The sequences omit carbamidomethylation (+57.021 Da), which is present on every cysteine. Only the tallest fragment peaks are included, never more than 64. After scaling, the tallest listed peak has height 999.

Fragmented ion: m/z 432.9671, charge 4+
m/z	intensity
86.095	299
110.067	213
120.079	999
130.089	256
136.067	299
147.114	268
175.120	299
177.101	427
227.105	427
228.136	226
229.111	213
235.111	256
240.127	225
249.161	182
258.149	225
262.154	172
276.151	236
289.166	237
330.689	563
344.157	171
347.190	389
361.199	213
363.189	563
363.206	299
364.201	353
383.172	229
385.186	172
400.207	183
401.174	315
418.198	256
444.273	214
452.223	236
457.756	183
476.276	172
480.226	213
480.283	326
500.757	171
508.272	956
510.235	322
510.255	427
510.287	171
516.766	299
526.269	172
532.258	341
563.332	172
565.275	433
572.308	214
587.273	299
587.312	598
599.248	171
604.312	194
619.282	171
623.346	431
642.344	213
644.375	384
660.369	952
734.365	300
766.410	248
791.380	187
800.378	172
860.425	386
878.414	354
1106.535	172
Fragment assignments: 147.11 is y1 +K, 276.15 is y2 +E, 347.19 is y3 +A, 510.26 is y4 +Y, 623.35 is y5 +L, 361.20 is b3 +RFG, 508.27 is b4 +F, 734.37 is b6 +PE, 791.38 is b7 +G, 878.41 is b8 +S, 1106.54 is b10 +VE, 258.15 is y2-H2O, 587.31 is b5-H2O, 86.10 is Imm-L/I, 120.08 is Imm-F
Likeliest peptide: RFGFPEGSVELYAEK [0.99]
Theoretical neutral mass: 1727.8519 Da | Mass error: -7.3 ppm | Share of listed intensity explained: 31% | Bonds covered: 10 of 14 | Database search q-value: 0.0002 | Protein match: Small ribosomal subunit protein uS3 (RPS3, P23396) | Observed mass: 1727.839 Da | Order taken from the database: R1-G3, P5-E6, V9-E10

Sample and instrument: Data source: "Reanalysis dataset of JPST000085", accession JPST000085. Taxon: Homo sapiens. iPSC (585A1) protein digest analysed without prefractionation on a 2-m monolithic silica C18 capillary column, TripleTOF 5600; searched with ProteinPilot, X!Tandem and Comet against UniProt/Swiss-Prot human, 1% FDR. Sample conditions: strain: 585A1 induced pluripotent stem cell line; material: cells. Cleavage enzyme: trypsin. MS/MS acquired on TripleTOF 5600.